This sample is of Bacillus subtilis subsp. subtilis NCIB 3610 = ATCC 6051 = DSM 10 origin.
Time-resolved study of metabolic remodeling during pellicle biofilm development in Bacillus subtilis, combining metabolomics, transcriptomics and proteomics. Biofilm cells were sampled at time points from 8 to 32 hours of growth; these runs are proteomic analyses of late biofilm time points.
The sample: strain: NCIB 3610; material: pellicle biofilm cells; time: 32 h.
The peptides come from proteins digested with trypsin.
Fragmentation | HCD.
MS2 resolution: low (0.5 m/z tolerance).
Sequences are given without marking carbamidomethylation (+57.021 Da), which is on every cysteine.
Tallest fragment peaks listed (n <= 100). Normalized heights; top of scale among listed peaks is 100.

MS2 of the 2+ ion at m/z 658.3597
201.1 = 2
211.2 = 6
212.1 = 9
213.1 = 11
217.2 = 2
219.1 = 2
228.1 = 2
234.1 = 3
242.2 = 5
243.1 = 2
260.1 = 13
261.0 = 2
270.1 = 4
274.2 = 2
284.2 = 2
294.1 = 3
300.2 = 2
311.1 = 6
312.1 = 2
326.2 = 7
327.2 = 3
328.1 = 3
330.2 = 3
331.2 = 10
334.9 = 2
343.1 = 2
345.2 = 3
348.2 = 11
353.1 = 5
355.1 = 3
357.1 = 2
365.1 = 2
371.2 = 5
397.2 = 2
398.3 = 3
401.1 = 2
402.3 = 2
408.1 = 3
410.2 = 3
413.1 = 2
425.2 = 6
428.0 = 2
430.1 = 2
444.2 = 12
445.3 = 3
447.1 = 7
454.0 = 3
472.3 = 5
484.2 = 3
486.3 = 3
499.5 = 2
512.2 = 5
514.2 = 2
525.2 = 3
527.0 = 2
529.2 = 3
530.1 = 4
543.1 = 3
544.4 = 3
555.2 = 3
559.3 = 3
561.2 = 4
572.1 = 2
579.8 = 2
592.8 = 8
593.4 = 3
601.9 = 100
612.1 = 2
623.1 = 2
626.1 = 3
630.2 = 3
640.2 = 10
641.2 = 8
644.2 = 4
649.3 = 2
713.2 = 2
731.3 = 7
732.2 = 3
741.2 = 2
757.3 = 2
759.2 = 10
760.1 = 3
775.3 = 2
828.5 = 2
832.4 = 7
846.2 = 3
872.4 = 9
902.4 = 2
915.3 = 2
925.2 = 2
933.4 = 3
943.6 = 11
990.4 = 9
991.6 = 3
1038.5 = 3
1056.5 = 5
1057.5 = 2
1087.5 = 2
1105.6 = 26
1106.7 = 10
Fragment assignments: 260.1 y2 +LK; 331.2 y3 +A; 444.2 y4 +L; 559.3 y5 +D; 731.3 y7 +AT; 832.4 y8 +T; 933.4 y9 +T; 990.4 y10 +G; 1105.6 y11 +N(deam); 601.9 y12^2+ +P; 211.2 b2 +LP; 326.2 b3 +N(deam); 484.2 b5 +GT; 757.3 b8 +TAT; 872.4 b9 +D; 1056.5 b11 +LA; 1087.5 y11-H2O; 592.8 y12-H2O^2+; 365.1 b4-H2O; 1038.5 b11-H2O; 445.3 y4 isotope; 732.2 y7 isotope; 1057.5 b11 isotope; 1106.7 y11 isotope
Ranked matches:
1. LPN(deam)GTTATDLALK (confidence 98%)
Calculated mass: 1314.7031 Da; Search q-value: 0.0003; From protein: Aconitate hydratase A (citB, P09339); Location: 265-277